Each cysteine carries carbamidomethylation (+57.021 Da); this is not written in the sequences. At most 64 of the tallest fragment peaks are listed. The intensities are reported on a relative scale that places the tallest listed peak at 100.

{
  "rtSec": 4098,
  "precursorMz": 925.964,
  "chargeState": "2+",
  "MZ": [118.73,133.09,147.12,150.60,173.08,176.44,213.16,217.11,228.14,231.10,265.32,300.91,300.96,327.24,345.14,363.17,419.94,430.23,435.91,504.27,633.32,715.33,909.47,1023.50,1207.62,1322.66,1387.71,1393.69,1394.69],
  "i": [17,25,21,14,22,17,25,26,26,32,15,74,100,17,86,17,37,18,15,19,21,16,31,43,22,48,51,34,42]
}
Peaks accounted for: 147.12 y1, 504.27 y4, 633.32 y5, 909.47 y7, 1023.50 y8, 1207.62 y10, 1322.66 y11, 1393.69 y12, 231.10 b2, 345.14 b3, 715.33 b7, 1394.69 y12+i
Putative IDs:
* TENLADAINYIEN[Deamidated]ELK [0.95]
PTMs: deamidation on N13 | Elemental formula: C80H127N19O31 | Calculated monoisotopic mass: 1849.8945 Da | Protein: Uncharacterized protein (CKN69_01225, A0A2R7ZYG1) | Position in protein: 28-43 | Measured neutral mass: 1849.913 Da

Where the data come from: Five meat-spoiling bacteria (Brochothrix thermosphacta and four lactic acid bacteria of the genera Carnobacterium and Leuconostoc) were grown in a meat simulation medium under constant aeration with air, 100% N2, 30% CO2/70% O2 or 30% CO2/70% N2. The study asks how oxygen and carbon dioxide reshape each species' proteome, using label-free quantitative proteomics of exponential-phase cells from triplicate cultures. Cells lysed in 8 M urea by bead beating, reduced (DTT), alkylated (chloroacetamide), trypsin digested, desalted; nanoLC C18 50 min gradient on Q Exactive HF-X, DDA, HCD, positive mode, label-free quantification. Recorded for this sample: material: bacterial cells; medium: meat simulation medium; time: exponential growth phase. Enzyme used for proteolysis: trypsin. Acquired on Q Exactive HF-X with HCD.